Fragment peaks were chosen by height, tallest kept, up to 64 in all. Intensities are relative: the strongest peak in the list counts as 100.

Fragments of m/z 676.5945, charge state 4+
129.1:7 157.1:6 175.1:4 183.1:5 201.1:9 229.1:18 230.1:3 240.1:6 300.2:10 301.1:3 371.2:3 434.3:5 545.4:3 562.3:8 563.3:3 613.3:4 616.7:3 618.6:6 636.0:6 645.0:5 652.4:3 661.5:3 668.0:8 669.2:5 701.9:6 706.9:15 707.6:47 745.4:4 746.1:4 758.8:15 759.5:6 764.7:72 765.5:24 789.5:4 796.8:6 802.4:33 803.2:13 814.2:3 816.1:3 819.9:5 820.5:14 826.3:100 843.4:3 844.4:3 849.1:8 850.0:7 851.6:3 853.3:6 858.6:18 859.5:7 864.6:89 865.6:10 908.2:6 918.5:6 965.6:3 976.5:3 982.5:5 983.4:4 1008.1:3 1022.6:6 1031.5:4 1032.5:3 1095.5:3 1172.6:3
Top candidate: LDAIGDHERPAAREPVSGGNVQATSR
P(correct): 0.99
Precursor error: +0.2 ppm | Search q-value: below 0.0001 | Protein match: Xin actin-binding repeat-containing protein 1 (Xirp1, O70373) | Location: 103-128 | Species: Mus musculus | Residues the ladder does not order: L1-D2, I4-D6, H7-E8, P10-R13, P15-V16, G18-V21, A23-S25
Assignments: 175.1 is y1 +R | 434.3 is y4 +ATS | 562.3 is y5 +Q | 976.5 is y10 | 1172.6 is y12 +PV | 849.1 is y17^2 | 706.9 is y20^3 +HER | 802.4 is y23^3 +IGD | 229.1 is b2 +LD | 300.2 is b3 +A | 851.6 is b8 | 701.9 is b13^2 | 864.6 is b16^2 +EPV | 908.2 is b17^2 +S | 157.1 is y1-18 | 201.1 is a2 | 758.8 is y22-18^3 or y22-17^3 | 764.7 is y22^3 or y15^2 | 858.6 is y25-17^3 or y25-18^3 | 563.3 is y5 isotope

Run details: The origin of the sample is Mus musculus. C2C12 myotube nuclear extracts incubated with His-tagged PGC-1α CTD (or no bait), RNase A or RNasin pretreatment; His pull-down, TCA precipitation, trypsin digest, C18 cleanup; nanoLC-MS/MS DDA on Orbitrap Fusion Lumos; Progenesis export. Proteins were digested with trypsin. Fragment m/z values are accurate only to about 0.5.